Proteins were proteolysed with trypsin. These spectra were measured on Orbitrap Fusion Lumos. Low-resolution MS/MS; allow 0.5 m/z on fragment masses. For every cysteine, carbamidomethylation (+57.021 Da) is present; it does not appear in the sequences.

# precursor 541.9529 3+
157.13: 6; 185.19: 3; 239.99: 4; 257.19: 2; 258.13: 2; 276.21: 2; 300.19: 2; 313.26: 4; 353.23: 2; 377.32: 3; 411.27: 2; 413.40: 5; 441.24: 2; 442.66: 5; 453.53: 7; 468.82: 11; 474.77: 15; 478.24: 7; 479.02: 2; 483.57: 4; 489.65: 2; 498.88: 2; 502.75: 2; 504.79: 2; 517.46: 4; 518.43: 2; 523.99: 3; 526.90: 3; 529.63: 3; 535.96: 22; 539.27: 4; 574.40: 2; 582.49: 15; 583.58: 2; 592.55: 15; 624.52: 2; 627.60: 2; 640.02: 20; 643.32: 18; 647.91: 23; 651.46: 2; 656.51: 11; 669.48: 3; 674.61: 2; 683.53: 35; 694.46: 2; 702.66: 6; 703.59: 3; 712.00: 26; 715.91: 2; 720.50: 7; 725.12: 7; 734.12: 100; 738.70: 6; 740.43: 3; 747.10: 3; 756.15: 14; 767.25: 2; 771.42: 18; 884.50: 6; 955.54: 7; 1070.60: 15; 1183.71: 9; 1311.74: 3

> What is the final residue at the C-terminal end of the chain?
Arginine (R).

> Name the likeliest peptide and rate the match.
LAQQLDALQTEHTR
Estimated confidence: near certain
Lower-ranked matches: none

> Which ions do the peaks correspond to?
185.19 is b2; 276.21 is y2; 313.26 is b3; 441.24 is b4; 474.77 is y12-H2O+++; 478.24 is y8++; 526.90 is y9-H2O++; 592.55 is y10++; 643.32 is y5; 651.46 is b6-H2O; 656.51 is y11++; 669.48 is b6; 720.50 is y12++; 740.43 is b7; 747.10 is y13-H2O++; 756.15 is y13++; 771.42 is y6; 884.50 is y7; 955.54 is y8; 1070.60 is y9; 1183.71 is y10; 1311.74 is y11